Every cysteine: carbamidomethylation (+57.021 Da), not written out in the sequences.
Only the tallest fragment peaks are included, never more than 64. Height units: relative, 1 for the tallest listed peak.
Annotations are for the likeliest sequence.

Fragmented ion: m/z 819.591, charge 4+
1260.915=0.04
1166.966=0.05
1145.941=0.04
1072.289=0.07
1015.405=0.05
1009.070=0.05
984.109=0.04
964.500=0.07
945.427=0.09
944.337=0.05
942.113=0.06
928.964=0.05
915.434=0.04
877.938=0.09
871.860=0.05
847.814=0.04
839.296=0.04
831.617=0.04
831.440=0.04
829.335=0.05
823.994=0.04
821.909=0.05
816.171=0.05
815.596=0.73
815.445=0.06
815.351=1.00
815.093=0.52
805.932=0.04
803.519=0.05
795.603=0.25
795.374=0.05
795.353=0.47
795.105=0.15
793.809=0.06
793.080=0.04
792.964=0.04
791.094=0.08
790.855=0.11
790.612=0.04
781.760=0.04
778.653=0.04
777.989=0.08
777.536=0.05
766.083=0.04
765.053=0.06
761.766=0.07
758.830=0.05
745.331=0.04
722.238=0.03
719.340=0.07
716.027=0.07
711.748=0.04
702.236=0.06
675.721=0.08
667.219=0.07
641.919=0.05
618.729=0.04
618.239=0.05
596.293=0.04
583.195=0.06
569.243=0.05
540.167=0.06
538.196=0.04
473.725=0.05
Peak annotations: {"719.340": "y6", "945.427": "y8", "540.167": "b4", "675.721": "b11++", "761.766": "b13++", "722.238": "b6-H2O", "667.219": "b11-NH3++", "702.236": "b12-H2O++", "795.105": "precursor-H3PO4++++", "815.093": "precursor-H2O++++", "795.353": "precursor-H3PO4++++ isotope", "795.603": "precursor-H3PO4++++ 2nd isotope", "815.351": "precursor-H2O++++ isotope", "815.596": "precursor-H2O++++ 2nd isotope"}
Rank 1: EDS(ph)KEAEKS(ph)GEATDGARPQALPEPMQESK
How sure: low, 45%
Alternatives: EDS(ph)KEAEKSGEAT(ph)DGARPQALPEPMQESK (very low, 10%)
Measured neutral mass: 3274.335 Da

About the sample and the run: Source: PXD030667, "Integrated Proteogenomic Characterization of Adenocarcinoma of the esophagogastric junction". organism=Homo sapiens. The sample was digested using trypsin. The spectra were recorded on autoflex.